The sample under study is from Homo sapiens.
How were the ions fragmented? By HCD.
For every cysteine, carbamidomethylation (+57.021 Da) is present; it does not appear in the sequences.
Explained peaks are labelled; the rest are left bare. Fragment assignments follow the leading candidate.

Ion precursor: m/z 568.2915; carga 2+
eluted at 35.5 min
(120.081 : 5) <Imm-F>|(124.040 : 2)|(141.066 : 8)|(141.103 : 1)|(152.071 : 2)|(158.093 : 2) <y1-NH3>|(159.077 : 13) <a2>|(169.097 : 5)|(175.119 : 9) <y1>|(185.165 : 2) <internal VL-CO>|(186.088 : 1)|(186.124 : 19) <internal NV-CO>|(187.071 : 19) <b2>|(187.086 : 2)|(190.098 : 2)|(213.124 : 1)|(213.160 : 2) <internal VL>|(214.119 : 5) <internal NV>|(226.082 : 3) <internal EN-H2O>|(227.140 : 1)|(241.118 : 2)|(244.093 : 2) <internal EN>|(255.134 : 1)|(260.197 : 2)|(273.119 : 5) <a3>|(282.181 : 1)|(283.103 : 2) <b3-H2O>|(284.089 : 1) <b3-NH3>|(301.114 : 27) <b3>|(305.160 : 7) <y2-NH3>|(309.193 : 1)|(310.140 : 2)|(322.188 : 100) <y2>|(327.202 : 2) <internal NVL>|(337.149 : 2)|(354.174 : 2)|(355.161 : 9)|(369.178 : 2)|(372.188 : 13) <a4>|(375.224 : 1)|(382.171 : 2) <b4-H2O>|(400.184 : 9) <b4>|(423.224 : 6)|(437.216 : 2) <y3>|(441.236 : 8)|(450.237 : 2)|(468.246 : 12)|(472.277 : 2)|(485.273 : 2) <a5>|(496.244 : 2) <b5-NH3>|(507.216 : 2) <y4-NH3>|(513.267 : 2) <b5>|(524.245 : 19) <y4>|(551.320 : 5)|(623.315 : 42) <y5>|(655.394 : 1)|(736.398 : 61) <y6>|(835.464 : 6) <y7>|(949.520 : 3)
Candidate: GENVLVSDFR
How sure: almost certain, 99%
Formula: C49H78N14O17
Monoisotopic mass: 1134.5669 Da
Intensity explained: 81%
Cleavages seen: 8 of 9
Species: Homo sapiens
Order taken from the database: G1-E2